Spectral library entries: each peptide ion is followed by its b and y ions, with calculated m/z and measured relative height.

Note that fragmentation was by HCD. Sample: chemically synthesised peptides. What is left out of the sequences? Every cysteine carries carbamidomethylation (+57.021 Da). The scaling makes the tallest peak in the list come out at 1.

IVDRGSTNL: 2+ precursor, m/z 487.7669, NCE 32
  762.374 = 1.000 y7
  861.442 = 0.497 y8
  843.432 = 0.428 b8
  729.389 = 0.198 b7
  132.102 = 0.158 y1
  213.160 = 0.145 b2
  647.347 = 0.075 y6
  628.341 = 0.049 b6
  246.145 = 0.049 y2
  365.198 = 0.031 b7++
  484.288 = 0.030 b4
  541.309 = 0.014 b5

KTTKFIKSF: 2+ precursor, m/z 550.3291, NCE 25
  166.086 = 1.000 y1
  253.118 = 0.707 y2
  971.556 = 0.592 y8
  847.540 = 0.588 b7
  467.790 = 0.541 b8++
  870.508 = 0.529 y7
  424.274 = 0.457 b7++
  719.445 = 0.425 b6

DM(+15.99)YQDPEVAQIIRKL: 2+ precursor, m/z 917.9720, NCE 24
  1166.726 = 1.000 y10
  669.218 = 0.808 b5
  860.459 = 0.544 y14++
  852.425 = 0.326 b14++
  263.070 = 0.324 b2
  841.562 = 0.260 y7
  786.941 = 0.234 y13++
  416.298 = 0.207 y3
  554.192 = 0.183 b4
  132.102 = 0.151 y1
  260.197 = 0.136 y2
  1281.753 = 0.126 y11
  583.866 = 0.115 y10++
  642.466 = 0.106 y5
  770.525 = 0.100 y6
  426.133 = 0.100 b3
  529.382 = 0.080 y4

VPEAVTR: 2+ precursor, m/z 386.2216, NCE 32
  336.687 = 1.000 y6++
  575.315 = 0.693 y5
  446.272 = 0.613 y4
  672.367 = 0.331 y6
  175.119 = 0.086 y1
  375.235 = 0.072 y3
  276.167 = 0.060 y2
  197.128 = 0.048 b2
  397.208 = 0.030 b4
  326.171 = 0.014 b3

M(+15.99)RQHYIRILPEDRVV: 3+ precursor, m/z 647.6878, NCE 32
  727.390 = 1.000 b11++
  488.283 = 0.968 y4
  373.256 = 0.871 y3
  714.378 = 0.813 y6
  784.904 = 0.584 b12++
  940.546 = 0.448 y8
  819.460 = 0.427 y13++
  501.259 = 0.377 b7++
  827.462 = 0.330 y7
  755.430 = 0.280 y12++
  118.086 = 0.243 y1

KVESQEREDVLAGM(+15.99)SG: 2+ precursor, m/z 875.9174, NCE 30
  692.857 = 1.000 b12++
  721.368 = 0.894 b13++
  794.885 = 0.831 b14++
  657.338 = 0.755 b11++
  551.249 = 0.736 y6
  551.262 = 0.736 b9++
  1313.670 = 0.638 b11
  1101.517 = 0.494 b9
  600.796 = 0.470 b10++
  1200.585 = 0.452 b10
  310.107 = 0.441 y3
  1384.707 = 0.424 b12
  438.165 = 0.410 y5
  367.128 = 0.375 y4
  838.401 = 0.345 b15++
  357.213 = 0.251 b3
  986.490 = 0.164 b8
  228.171 = 0.159 b2
  650.318 = 0.150 y7
  1394.622 = 0.143 y13
  163.071 = 0.139 y2
  701.346 = 0.112 b6
  1441.728 = 0.110 b13
  1050.488 = 0.095 y10
  1179.531 = 0.072 y11
  1307.590 = 0.056 y12
  1523.664 = 0.050 y14

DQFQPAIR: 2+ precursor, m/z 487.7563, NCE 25
  456.293 = 1.000 y4
  244.093 = 0.754 b2
  731.420 = 0.726 y6
  584.352 = 0.326 y5
  391.161 = 0.157 b3
  175.119 = 0.060 y1
  519.220 = 0.048 b4
  366.214 = 0.031 y6++
  359.240 = 0.023 y3
  288.203 = 0.018 y2
  228.650 = 0.010 y4++
  430.243 = 0.010 y7++
  800.394 = 0.006 b7
  292.679 = 0.003 y5++
  687.310 = 0.003 b6
  616.273 = 0.002 b5